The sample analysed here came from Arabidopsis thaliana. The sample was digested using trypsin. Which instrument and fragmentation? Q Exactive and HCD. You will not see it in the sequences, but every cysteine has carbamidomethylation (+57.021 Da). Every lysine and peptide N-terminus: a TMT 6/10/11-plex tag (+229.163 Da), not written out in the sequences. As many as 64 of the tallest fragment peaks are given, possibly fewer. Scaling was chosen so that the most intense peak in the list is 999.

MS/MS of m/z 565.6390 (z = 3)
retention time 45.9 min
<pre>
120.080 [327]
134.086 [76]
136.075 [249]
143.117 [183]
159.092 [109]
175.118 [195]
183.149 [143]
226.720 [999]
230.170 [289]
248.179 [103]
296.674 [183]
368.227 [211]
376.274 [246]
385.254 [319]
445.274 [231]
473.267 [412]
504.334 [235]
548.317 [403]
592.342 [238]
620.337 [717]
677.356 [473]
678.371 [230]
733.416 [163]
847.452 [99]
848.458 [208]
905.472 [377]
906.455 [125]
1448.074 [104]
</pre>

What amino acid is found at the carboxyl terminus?
R = arginine.

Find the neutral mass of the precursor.
1693.895 Da, found by subtracting 1.00728 from the m/z and multiplying the difference by 3.

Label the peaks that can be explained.
- y1, 175.12
- y3, 385.25
- y4, 548.32
- y5, 677.36
- y7, 847.45
- b2, 473.27
- b3, 620.34
- b4, 733.42
- b5, 848.46
- b6, 905.47
- y3-NH3, 368.23
- a2, 445.27
- a3, 592.34
- imm F, 120.08
- imm Y, 136.08
- imm W, 159.09
- intact tag, 230.17
- y5 13C, 678.37

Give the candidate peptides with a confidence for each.
1. GWFLDGIEYPIR, 99%